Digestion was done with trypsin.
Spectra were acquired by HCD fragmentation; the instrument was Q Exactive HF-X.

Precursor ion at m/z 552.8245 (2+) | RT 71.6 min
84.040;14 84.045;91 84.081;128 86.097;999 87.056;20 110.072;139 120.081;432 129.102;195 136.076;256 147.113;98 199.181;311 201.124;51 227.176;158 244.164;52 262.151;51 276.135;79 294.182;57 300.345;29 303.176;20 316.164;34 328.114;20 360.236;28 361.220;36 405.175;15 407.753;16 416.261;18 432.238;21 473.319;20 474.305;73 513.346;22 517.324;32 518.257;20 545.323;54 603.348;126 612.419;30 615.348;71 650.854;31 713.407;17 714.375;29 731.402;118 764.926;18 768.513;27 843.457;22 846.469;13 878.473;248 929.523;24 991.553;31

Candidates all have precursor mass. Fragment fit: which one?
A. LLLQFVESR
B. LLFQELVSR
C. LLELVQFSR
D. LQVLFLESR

(B)
b and y ion matches: 4 for A, 8 for B, 4 for C and 2 for D.

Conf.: 99%
Peak annotations: [(84.05, "E-H2O immonium"), (86.10, "L/I immonium"), (120.08, "F immonium"), (199.18, "a(2)"), (227.18, "b(2)"), (262.15, "y(2)"), (276.14, "FQ internal"), (361.22, "y(3)"), (405.18, "FQE internal"), (474.31, "y(4)"), (518.26, "LFQE internal"), (603.35, "y(5)"), (714.38, "y(6)-NH3"), (731.40, "y(6)"), (878.47, "y(7)"), (991.55, "y(8)")]